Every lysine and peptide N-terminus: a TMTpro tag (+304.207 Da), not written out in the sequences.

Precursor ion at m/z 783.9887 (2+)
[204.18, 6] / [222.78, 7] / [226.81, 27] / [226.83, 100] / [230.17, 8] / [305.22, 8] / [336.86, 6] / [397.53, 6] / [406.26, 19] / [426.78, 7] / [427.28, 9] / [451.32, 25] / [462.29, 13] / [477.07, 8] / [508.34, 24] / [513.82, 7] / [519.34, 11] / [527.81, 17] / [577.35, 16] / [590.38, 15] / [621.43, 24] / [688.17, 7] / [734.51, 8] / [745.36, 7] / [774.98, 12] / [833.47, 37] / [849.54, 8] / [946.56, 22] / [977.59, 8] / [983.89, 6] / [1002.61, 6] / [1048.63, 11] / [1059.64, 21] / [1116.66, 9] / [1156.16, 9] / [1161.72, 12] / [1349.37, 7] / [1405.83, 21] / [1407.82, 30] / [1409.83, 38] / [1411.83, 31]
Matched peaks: 451.32 y1, 508.34 y2, 621.43 y3, 734.51 y4, 849.54 y5, 977.59 y6, 1048.63 y7, 1161.72 y8, 406.26 b1, 519.34 b2, 590.38 b3, 833.47 b5, 946.56 b6, 1059.64 b7, 1116.66 b8, 774.98 precursor-H2O++, 305.22 intact tag
Putative IDs:
- TLAQDILGK [99%]
Molecular formula: C58[13C]14H125N13[15N]4O20
Mass error: -0.6 ppm
Intensity explained: 40%
Cleavages seen: 8 of 8
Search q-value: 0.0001

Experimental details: enzyme=trypsin. Note that the instrument was Orbitrap Fusion Lumos.